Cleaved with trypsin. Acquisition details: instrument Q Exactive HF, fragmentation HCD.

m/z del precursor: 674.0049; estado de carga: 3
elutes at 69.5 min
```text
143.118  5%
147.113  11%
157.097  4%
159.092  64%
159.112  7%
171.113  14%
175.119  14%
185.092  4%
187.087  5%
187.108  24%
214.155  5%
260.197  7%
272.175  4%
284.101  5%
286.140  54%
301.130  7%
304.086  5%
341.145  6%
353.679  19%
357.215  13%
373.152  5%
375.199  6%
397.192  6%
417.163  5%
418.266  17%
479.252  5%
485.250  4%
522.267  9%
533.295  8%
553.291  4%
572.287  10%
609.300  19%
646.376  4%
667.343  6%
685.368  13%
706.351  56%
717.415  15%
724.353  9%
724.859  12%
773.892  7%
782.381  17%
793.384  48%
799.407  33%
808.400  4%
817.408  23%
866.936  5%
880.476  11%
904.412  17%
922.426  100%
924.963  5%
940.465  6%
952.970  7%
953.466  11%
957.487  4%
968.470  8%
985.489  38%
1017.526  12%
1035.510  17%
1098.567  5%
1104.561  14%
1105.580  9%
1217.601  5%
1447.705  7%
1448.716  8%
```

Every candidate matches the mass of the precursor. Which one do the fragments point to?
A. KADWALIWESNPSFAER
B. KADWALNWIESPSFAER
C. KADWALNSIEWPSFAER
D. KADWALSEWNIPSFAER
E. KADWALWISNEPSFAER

Option: B; peptide: KADWALNWIESPSFAER.

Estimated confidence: near certain
Annotated peaks:
- 157.097: SP-CO internal
- 159.092: imm(W)
- 175.119: y1
- 185.092: SP internal
- 301.130: NW internal
- 353.679: y6++
- 373.152: ADW internal
- 375.199: y3
- 397.192: y7++
- 485.250: WALN internal
- 522.267: y4
- 572.287: b5
- 609.300: y5
- 685.368: b6
- 706.351: y6
- 724.859: y12++
- 782.381: b7-NH3
- 793.384: y7
- 799.407: b7
- 904.412: y8-H2O
- 922.426: y8
- 968.470: b8-NH3
- 985.489: b8
- 1035.510: y9
- 1098.567: b9
- 1448.716: y12
Further peaks fit a co-eluting peptide: LGDVSVDDLSHYAIDGTIK, 3+, precursor 673.34. Ions: y1 147.113, b2 171.113, y2 260.197, b3 286.140, y4 418.266, y5 533.295, y6 646.376, y7 717.415, y8 880.476, y10 1104.561, y13 1447.705